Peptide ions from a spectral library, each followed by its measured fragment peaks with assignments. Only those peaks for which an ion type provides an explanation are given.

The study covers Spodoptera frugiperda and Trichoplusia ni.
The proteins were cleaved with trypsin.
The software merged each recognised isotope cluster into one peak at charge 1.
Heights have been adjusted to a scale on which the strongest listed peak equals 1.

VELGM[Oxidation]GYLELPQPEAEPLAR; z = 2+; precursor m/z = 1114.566
136.076=0.04 "immonium Y"
171.113=0.02 "int LG"
175.119=0.08 "y1"
201.124=0.03 "a2"
205.064=0.04 "int GM[Oxidation]"
226.118=0.03 "int PQ"
229.118=0.07 "b2"
246.156=0.02 "y2"
262.086=0.03 "int GM[Oxidation]G"
318.147=0.02 "int LGM[Oxidation]"
334.175=0.01 "int GYL"
342.202=0.02 "b3"
368.127=0.03 "int M[Oxidation]GY"
375.168=0.02 "int LGM[Oxidation]G"
399.222=0.03 "b4"
425.148=0.02 "int GM[Oxidation]GY"
427.182=0.02 "int PEAE"
439.266=0.03 "y4-NH3"
447.189=0.01 "int ELGM[Oxidation]"
456.294=0.25 "y4"
482.262=0.02 "b5-CH4SO"
546.258=0.02 "b5"
603.275=0.03 "b6"
652.291=0.03 "int PQPEAE"
656.374=0.08 "y6"
702.343=0.04 "b7-CH4SO"
738.350=0.04 "a7"
766.343=0.02 "b7"
815.428=0.02 "b8-CH4SO"
861.418=0.02 "b8-H2O"
865.440=0.02 "y8-NH3"
879.429=0.02 "b8"
882.468=0.26 "y8"
944.470=0.02 "b9-CH4SO"
990.464=0.02 "b9-H2O"
993.500=0.02 "y9-NH3"
1008.470=0.03 "b9"
1010.525=0.03 "y9"
1057.556=0.02 "b10-CH4SO"
1090.555=0.03 "y10-NH3"
1107.579=1.00 "y10"
1203.642=0.01 "y11-NH3"
1220.663=0.26 "y11"
1349.707=0.20 "y12"
1462.790=0.17 "y13"
1625.859=0.04 "y14"
1682.873=0.08 "y15"
Match confidence: 99%

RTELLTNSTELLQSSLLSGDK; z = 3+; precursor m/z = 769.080
129.102=0.47 "y1-H2O"
130.086=0.20 "y1-NH3"
147.113=0.35 "y1"
173.128=0.18 "int SL-CO"
187.144=0.11 "int LT-CO"
197.128=0.24 "int LT-H2O"
198.087=0.09 "int TN-H2O"
199.180=0.35 "int LL-CO"
201.123=0.23 "int SL"
215.139=0.11 "int LT"
216.098=0.28 "int TN"
227.175=0.27 "int LL"
242.150=0.59 "int LQ"
319.161=0.24 "y3"
373.171=0.07 "int LSGD"
406.192=0.59 "y4"
499.768=0.12 "b9-H2O(2+)"
500.282=0.25 "b4"
519.276=0.30 "y5"
613.367=0.43 "b5"
696.405=0.09 "b6-H2O"
714.415=0.25 "b6"
719.395=0.25 "y7"
787.406=0.09 "y15-H2O(2+)"
788.410=0.14 "y8-H2O"
806.423=0.74 "y8"
828.459=0.25 "b7"
897.477=0.25 "b8-H2O"
915.489=0.10 "b8"
916.477=0.21 "y9-H2O"
917.451=0.48 "y9-NH3"
934.481=0.45 "y9"
998.527=0.18 "b9-H2O"
1016.536=0.14 "b9"
1047.568=0.30 "y10"
1127.563=0.34 "b10-H2O"
1145.578=1.00 "b10"
1160.658=0.22 "y11"
1258.669=0.42 "b11"
1371.751=0.12 "b12"
Match confidence: 99%

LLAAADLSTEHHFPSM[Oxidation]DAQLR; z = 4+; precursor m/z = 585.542
110.072=0.34 "immonium H"
120.081=0.43 "immonium F"
175.119=0.35 "y1"
199.181=1.00 "a2"
214.119=0.12 "int AAA"
227.175=0.37 "b2"
256.166=0.08 "int LAA"
258.109=0.19 "int AAD"
293.152=0.09 "y5-NH3(2+)"
298.212=0.11 "b3"
329.144=0.17 "int AAAD"
455.188=0.06 "int STEH"
487.299=0.24 "y4"
602.326=0.08 "y5"
869.448=0.57 "y8-CH4SO"
933.445=0.48 "y8"
1016.516=0.25 "y9-CH4SO"
1080.513=0.17 "y9"
1153.573=0.14 "y10-CH4SO"
1217.574=0.16 "y10"
1354.634=0.10 "y11"
1584.726=0.09 "y13"
1607.754=0.19 "y14-CH4SO"
1671.759=0.24 "y14"
1720.841=0.10 "y15-CH4SO"
1784.838=0.10 "y15"
1835.860=0.15 "y16-CH4SO"
1899.868=0.09 "y16"
1906.898=0.13 "y17-CH4SO"
Match confidence: 99%